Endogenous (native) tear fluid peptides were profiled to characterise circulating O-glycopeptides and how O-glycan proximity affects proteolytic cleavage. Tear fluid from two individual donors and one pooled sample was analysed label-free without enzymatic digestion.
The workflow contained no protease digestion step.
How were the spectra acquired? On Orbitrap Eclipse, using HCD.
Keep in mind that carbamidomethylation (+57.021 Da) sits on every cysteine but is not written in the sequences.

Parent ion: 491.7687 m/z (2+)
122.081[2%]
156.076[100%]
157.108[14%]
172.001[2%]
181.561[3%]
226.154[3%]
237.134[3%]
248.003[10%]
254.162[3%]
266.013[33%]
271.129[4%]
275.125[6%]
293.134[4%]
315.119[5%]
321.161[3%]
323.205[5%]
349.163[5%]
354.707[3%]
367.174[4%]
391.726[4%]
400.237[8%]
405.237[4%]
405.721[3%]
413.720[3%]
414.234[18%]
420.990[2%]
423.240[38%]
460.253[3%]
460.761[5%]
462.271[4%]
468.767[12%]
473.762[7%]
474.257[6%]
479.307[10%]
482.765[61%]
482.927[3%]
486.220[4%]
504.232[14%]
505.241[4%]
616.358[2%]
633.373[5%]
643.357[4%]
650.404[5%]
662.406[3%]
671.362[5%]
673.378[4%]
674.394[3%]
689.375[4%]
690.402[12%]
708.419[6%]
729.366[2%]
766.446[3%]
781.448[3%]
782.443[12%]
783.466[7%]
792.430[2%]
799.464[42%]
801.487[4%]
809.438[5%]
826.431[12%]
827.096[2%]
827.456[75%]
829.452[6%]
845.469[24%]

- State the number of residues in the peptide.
  Length: 9 residues.

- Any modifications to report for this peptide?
  No, none.

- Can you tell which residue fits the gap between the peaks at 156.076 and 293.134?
  The match is histidine (H): gap 137.058, residue mass 137.059.

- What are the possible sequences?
  RPPKPGGHH
Match confidence: 0.99
Other contenders: -

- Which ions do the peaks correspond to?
  y1: 156.076
b8: 827.456
precursor-H2O^2: 482.765
a8: 799.464
b8^2: 414.234
y5: 504.232
y8: 826.431
b7: 690.402
b4: 479.307
y2-H2O: 275.125
b8-H2O: 809.438
int. PPK: 323.205
int. PGGH: 349.163
b6: 633.373
b8-H2O^2: 405.237
y2: 293.134
b7-NH3: 673.378
int. PK: 226.154
a7: 662.406
b2: 254.162
b8-NH3^2: 405.721
b2-NH3: 237.134
y8^2: 413.720
y7: 729.366
b6-NH3: 616.358

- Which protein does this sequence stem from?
  Proline-rich protein 4 (PRR4, Q16378), residues 72 to 80.

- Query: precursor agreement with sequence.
  Calculated m/z: 491.7701; error: -2.9 ppm.

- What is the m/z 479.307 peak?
  The annotation at m/z 479.307 is b4, which stands for the first 4 residues (RPPK), charge 1+.

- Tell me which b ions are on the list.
  b2, b4, b6, b7 and b8.